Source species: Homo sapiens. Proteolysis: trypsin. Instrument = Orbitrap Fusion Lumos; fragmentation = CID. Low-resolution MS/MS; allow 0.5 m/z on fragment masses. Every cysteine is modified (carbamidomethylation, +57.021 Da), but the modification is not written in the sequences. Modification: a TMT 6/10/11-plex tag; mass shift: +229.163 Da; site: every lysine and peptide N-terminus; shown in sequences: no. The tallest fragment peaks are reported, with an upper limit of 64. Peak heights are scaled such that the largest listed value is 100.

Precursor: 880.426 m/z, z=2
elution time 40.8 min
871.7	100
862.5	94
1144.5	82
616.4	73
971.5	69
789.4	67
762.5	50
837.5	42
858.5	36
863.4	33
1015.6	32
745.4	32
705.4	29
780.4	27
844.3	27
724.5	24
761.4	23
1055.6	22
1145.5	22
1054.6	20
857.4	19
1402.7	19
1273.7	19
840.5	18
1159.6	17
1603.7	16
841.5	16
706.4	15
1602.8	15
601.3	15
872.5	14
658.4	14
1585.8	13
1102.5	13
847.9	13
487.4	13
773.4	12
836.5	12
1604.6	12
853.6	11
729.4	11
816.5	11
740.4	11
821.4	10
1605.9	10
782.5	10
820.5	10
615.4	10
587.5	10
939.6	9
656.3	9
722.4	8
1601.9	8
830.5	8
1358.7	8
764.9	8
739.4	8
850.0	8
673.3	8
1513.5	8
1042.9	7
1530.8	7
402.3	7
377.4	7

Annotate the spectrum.
y6 616.4 | y7 745.4 | y9 971.5 | y10 1102.5 | y11 1159.6 | y12 1273.7 | y13 1402.7 | b2 487.4 | b3 601.3 | b4 658.4 | b5 789.4 | b7 1015.6 | b8 1144.5 | b13 1585.8 | y8-17 857.4 | a5 761.4 | a6 858.5 | precursor-18(2+) 871.7 | b8 isotope 1145.5

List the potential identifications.
1. QENGMPEEPATTAR (99%)

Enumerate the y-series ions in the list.
y6, y7, y9, y10, y11, y12 and y13.

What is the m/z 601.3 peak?
The ion b3 gives the peak at m/z 601.3; it corresponds to the first 3 residues (QEN), charge 1+.

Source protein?
Serine/threonine-protein kinase PAK 4 (PAK4, O96013), residues 113 to 126.

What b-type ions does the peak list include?
b2, b3, b4, b5, b7, b8 and b13.